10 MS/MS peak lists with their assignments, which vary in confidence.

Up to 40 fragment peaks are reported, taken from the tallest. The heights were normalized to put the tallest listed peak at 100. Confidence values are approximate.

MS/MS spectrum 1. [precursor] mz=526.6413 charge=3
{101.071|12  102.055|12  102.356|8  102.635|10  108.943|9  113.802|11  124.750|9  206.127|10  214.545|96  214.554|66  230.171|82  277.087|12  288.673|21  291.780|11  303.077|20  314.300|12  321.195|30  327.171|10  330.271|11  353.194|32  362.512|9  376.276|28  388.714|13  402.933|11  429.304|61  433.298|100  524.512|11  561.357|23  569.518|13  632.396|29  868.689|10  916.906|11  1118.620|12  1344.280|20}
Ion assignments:
mz,ion
376.276,y1 +K(tmt)
433.298,y2 +G
561.357,y3 +Q
632.396,y4 +A
429.304,b2 +K(tmt)A
288.673,b3²⁺ +M(ox)
353.194,b4²⁺ +E
388.714,b5²⁺ +A
330.271,a1
101.071,imm. Q
102.055,imm. E
230.171,tag ion
Match: K(tmt)AM(ox)EAVAAQGK(tmt) - 0.85 or (tmt)-KAM(ox)EAVAAQGK(tmt) - 0.10
The fragments leave the site open.

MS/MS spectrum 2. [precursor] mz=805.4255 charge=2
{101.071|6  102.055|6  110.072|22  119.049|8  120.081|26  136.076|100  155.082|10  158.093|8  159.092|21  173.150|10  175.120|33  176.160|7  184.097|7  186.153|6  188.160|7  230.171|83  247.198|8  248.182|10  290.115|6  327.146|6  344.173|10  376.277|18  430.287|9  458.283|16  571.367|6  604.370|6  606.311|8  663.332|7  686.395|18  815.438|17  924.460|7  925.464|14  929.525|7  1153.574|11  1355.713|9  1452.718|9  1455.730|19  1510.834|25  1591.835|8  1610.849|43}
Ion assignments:
mz,ion
175.120,y1 +R
924.460,y7
458.283,b1 +(tmt)-K(succ)
571.367,b2 +L
686.395,b3 +D
815.438,b4 +E
158.093,y1-NH3
344.173,y2-NH3
430.287,a1
102.055,imm. E
136.076,imm. Y
159.092,imm. W
230.171,tag ion
Match: (tmt)-K(succ)LDELYGTWR - 0.90

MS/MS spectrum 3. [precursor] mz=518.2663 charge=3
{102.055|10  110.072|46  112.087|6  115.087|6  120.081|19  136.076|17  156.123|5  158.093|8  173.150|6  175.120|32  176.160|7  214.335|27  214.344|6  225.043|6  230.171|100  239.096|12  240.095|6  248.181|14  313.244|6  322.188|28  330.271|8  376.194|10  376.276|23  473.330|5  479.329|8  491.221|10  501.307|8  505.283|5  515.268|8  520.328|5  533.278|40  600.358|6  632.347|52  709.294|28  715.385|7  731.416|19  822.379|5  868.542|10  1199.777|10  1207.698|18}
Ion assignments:
mz,ion
175.120,y1 +R
376.194,y3 +NS
491.221,y4 +D
709.294,y6 +SM
822.379,y7 +L
533.278,b3 +(tmt)-DTS
632.347,b4 +V
731.416,b5 +V
158.093,y1-NH3
515.268,b3-H2O
505.283,a3
112.087,imm. R-NH3
230.171,tag ion
Match: (tmt)-DTSVVLSMDNSR - 0.99

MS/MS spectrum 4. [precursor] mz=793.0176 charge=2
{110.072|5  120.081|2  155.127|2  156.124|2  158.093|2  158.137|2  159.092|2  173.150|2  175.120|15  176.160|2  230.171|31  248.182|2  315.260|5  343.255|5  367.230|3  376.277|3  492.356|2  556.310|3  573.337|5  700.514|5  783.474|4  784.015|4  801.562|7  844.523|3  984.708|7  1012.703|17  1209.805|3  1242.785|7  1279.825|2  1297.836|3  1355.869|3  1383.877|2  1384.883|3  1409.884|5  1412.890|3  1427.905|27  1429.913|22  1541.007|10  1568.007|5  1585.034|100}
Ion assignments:
mz,ion
175.120,y1 +R
573.337,y5
783.474,y7 +PI
343.255,b1 +(tmt)-I
700.514,b2 +K(tmt)
801.562,b3 +T
1209.805,b7
158.093,y1-NH3
556.310,y5-NH3
315.260,a1
230.171,tag ion
Match: (tmt)-IK(tmt)TPIPTSLR via the M+1 peak - 0.99

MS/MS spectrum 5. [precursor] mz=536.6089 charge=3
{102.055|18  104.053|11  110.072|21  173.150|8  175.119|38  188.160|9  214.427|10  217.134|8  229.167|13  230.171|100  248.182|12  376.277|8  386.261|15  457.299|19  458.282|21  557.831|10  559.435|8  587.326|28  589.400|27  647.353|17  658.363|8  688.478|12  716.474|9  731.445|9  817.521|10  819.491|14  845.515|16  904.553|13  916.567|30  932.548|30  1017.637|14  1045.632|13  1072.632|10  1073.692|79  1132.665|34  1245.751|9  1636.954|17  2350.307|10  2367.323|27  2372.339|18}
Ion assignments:
mz,ion
175.119,y1 +R
647.353,y5
458.282,b1 +(tmt)-K(succ)
587.326,b2 +E
658.363,b3 +A
102.055,imm. E
230.171,tag ion
Match: (tmt)-K(succ)EAESSPFVER - 0.40

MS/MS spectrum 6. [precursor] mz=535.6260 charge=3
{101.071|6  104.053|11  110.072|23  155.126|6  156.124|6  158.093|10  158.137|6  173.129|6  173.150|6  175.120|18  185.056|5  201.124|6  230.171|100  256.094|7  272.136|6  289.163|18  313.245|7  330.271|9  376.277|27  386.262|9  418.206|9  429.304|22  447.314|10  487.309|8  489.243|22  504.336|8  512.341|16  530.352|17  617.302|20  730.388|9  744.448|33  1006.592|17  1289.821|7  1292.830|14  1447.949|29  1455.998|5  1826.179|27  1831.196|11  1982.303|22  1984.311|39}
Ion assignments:
mz,ion
175.120,y1 +R
289.163,y3 +GG
418.206,y4 +E
489.243,y5 +A
617.302,y6 +Q
730.388,y7 +L
429.304,b2 +K(tmt)A
530.352,b3 +T
744.448,b5 +VD
158.093,y1-NH3
272.136,y3-NH3
512.341,b3-H2O
330.271,a1
101.071,imm. Q
104.053,imm. M
230.171,tag ion
Match: K(tmt)ATVDMLQAEGGR - 0.85 or (tmt)-KATVDMLQAEGGR - 0.10
The fragments leave the site open.

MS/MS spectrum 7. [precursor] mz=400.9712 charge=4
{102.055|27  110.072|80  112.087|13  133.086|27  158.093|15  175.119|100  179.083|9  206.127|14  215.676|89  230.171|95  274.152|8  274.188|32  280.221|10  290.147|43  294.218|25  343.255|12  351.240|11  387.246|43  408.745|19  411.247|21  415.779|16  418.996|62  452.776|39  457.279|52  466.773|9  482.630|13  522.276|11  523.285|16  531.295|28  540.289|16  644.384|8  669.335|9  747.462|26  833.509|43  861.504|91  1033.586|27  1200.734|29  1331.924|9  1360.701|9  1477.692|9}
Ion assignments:
mz,ion
175.119,y1 +R
274.188,y2 +V
411.247,y3 +H
206.127,y3²⁺
540.289,y4 +E
669.335,y5 +E
294.218,b1²⁺ +(tmt)-K(tmt)
747.462,b2 +C(cam)
861.504,b3 +N
466.773,b4²⁺ +A
531.295,b5²⁺ +E
158.093,y1-NH3
522.276,y4-H2O
833.509,a3
102.055,imm. E
110.072,imm. H
112.087,imm. R-NH3
230.171,tag ion
Match: (tmt)-K(tmt)C(cam)NAEEHVR - 0.99

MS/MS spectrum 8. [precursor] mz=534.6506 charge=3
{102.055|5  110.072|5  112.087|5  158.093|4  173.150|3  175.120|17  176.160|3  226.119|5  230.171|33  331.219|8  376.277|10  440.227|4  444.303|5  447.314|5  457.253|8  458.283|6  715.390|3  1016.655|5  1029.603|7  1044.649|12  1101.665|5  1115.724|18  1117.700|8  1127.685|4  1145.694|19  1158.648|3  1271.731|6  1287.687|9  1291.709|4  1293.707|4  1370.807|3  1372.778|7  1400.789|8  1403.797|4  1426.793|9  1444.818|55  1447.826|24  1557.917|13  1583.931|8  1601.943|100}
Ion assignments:
mz,ion
175.120,y1 +R
457.253,y4 +PQG
458.283,y6²⁺ +K(tmt)T
1029.603,y7 +N
1158.648,y8 +E
1271.731,y9 +I
331.219,b1 +(tmt)-T
444.303,b2 +I
1044.649,b5 +ENK(tmt)
1145.694,b6 +T
1370.807,b8 +PQ
158.093,y1-NH3
440.227,y4-NH3
1127.685,b6-H2O
1016.655,a5
1117.700,a6
1601.943,precursor
102.055,imm. E
112.087,imm. R-NH3
230.171,tag ion
Match: (tmt)-TIENK(tmt)TPQGR - 0.99

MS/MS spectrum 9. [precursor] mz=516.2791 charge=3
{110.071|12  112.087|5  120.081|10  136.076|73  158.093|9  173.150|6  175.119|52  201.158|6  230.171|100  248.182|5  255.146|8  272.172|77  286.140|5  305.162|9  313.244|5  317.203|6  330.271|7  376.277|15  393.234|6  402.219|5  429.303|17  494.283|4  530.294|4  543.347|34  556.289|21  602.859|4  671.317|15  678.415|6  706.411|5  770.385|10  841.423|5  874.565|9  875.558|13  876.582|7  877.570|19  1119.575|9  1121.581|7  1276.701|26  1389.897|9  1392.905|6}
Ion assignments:
mz,ion
175.119,y1 +R
556.289,y4 +AYF
671.317,y5 +D
770.385,y6 +V
841.423,y7 +A
429.303,b2 +K(tmt)A
543.347,b3 +N
706.411,b4 +Y
158.093,y1-NH3
305.162,y2-NH3
330.271,a1
678.415,a4
286.140,internal AVD
112.087,imm. R-NH3
120.081,imm. F
136.076,imm. Y
230.171,tag ion
Match: K(tmt)ANYAVDAYFR - 0.80 or (tmt)-KANYAVDAYFR - 0.20
The fragments leave the site open.

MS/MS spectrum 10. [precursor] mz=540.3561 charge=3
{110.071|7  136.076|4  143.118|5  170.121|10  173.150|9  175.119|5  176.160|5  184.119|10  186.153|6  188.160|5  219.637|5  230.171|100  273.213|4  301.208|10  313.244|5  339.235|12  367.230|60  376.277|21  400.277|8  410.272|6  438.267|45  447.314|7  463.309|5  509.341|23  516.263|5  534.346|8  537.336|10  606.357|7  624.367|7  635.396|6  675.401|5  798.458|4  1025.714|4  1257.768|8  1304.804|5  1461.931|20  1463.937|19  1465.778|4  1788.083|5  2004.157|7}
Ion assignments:
mz,ion
376.277,y1 +K(tmt)
463.309,y2 +S
301.208,b1 +(tmt)-A
400.277,b2 +V
273.213,a1
534.346,precursor-NH3³⁺
230.171,tag ion
Match: (tmt)-AVIVGK(tmt)ESK(tmt) via the M+1 peak - 0.65 or (tmt)-AVSRGK(tmt)VSK(tmt) - 0.15
The fragments do not clearly separate these candidates.

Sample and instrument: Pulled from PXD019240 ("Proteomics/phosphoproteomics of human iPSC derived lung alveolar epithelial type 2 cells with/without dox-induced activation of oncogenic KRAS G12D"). Sample source (organism): Homo sapiens. Peptides were produced with trypsin as the protease. Mass spectrometer used: Q Exactive HF-X. Fragment m/z values are singly charged equivalents where a charge could be assigned, and as recorded otherwise.